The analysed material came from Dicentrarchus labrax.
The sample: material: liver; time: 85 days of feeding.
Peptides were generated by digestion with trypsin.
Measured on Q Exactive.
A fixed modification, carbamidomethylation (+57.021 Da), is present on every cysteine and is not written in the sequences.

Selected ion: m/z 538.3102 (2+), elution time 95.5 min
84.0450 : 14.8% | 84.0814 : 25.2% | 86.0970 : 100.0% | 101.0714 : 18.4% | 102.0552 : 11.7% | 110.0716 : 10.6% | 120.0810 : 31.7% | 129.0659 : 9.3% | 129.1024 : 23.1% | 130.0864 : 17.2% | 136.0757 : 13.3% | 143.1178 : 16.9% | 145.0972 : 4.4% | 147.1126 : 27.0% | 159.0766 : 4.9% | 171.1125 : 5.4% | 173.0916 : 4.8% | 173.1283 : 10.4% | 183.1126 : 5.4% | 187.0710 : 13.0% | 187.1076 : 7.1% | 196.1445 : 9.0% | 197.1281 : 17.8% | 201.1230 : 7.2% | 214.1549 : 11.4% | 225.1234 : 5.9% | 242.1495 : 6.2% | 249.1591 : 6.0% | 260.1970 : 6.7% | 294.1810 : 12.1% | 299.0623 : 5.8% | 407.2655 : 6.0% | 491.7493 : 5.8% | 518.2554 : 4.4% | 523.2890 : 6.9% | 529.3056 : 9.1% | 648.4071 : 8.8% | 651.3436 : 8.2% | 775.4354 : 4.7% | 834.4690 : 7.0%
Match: QLGELQLFK
Match probability: 99%
Elemental formula: C50H82N12O14 | Monoisotopic mass: 1074.6073 Da | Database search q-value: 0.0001 | Protein match: Pseudouridylate synthase 7 homolog (pus7, A0A8P4FY97)
Annotated peaks: 147.1126: y1 | 294.1810: y2 | 407.2655: y3 | 648.4071: y5 | 834.4690: y7 | 242.1495: b2 | 129.1024: y1-H2O | 130.0864: y1-NH3 | 225.1234: b2-NH3 | 523.2890: b5-H2O | 651.3436: b6-H2O | 101.0714: a1 | 214.1549: a2 | 529.3056: p-H2O++ | 143.1178: LG-CO internal | 159.0766: GE-CO internal | 171.1125: LG internal | 187.0710: GE internal | 84.0450: imm E-H2O | 84.0814: imm K-NH3 | 86.0970: imm L/I | 102.0552: imm E | 120.0810: imm F